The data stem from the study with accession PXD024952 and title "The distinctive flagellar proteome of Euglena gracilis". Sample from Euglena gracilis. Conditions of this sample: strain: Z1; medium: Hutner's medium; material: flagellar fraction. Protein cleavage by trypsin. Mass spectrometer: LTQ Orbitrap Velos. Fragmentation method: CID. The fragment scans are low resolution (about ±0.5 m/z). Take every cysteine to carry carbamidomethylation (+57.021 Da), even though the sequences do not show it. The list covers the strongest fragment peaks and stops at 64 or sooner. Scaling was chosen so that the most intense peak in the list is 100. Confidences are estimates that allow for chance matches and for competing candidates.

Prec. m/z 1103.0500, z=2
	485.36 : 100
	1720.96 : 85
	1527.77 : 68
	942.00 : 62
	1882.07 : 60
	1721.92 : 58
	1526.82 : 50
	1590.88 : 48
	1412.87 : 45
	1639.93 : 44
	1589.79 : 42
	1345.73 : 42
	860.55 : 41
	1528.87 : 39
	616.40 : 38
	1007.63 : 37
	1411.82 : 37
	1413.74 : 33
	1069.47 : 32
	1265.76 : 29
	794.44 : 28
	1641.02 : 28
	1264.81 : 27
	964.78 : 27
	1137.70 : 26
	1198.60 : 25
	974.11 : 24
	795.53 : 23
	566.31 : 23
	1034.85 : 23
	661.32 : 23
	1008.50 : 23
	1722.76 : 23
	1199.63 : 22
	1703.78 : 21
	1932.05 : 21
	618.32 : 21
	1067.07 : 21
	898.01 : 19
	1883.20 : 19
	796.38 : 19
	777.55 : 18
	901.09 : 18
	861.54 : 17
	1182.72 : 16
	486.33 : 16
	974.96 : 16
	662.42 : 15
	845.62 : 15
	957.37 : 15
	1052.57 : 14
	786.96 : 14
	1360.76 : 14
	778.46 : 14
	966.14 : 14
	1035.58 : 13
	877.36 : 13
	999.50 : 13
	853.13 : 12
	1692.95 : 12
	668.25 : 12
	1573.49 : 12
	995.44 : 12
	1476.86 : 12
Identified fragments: 485.36 y5, 616.40 y6 +M, 860.55 y8 +MI, 1007.63 y9 +F, 1264.81 y11 +QE, 1411.82 y12 +F, 1526.82 y13 +D, 1639.93 y14 +I, 1882.07 y16 +NK, 1034.85 y18++ +AD, 566.31 b5, 794.44 b7 +ID, 1069.47 b9 +FQ, 1198.60 b10 +E, 1345.73 b11 +F, 1476.86 b12 +M, 1589.79 b13 +I, 1720.96 b14 +M, 966.14 b16++ +PI, 661.32 b6-H2O, 777.55 b7-NH3, 1052.57 b9-NH3, 1703.78 b14-NH3, 486.33 y5 isotope, 861.54 y8 isotope, 1008.50 y9 isotope, 1199.63 b10 isotope, 1590.88 b13 isotope, 1641.02 y14 isotope, 1721.92 b14 isotope, 1883.20 y16 isotope
Peptide call: HADNKIDFQEFMIMPIGAK
Estimated confidence: confident
Chemical formula: C99H153N25O28S2; Monoisotopic mass: 2204.0758 Da; Share of listed intensity explained: 59%; Cleavages seen: 13 of 18; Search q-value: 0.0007; Precursor neutral mass: 2204.085 Da; Order taken from the database: A2-D3, N4-K5, P15-I16, G17-K19